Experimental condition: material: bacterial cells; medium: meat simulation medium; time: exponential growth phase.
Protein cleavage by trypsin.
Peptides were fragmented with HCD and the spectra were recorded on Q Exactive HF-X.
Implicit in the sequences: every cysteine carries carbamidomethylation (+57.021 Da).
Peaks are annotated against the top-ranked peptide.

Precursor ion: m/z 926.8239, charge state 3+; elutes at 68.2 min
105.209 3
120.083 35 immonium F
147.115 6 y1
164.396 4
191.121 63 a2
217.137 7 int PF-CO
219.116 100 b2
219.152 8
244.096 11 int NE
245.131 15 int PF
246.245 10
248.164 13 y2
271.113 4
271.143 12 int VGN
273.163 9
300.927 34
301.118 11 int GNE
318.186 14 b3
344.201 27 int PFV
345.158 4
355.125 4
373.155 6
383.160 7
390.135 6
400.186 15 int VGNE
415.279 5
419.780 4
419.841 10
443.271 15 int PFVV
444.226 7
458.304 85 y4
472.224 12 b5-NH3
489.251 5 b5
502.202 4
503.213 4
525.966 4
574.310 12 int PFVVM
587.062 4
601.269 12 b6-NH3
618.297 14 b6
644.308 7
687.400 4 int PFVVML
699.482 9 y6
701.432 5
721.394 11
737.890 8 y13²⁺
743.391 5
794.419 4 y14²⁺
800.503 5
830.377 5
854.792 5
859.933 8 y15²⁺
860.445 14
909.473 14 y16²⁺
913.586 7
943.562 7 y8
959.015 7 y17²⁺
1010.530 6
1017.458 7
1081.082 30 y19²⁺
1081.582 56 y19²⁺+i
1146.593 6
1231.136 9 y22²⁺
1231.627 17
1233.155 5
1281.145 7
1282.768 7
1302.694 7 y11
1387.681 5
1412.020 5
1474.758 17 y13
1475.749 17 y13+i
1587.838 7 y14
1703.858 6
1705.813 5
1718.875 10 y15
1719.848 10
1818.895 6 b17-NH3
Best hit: AFVGNEPFVVMLGDDLMEDKIPLTK
ID confidence: very high
Precursor error: +17.2 ppm
Intensity explained: 71%
Observed mass: 2777.450 Da
Stretches of unproven order: A1-F2, G4-N5, P7-F8, G13-D14, D15-M17, E18-D19, K20-I21, P22-L23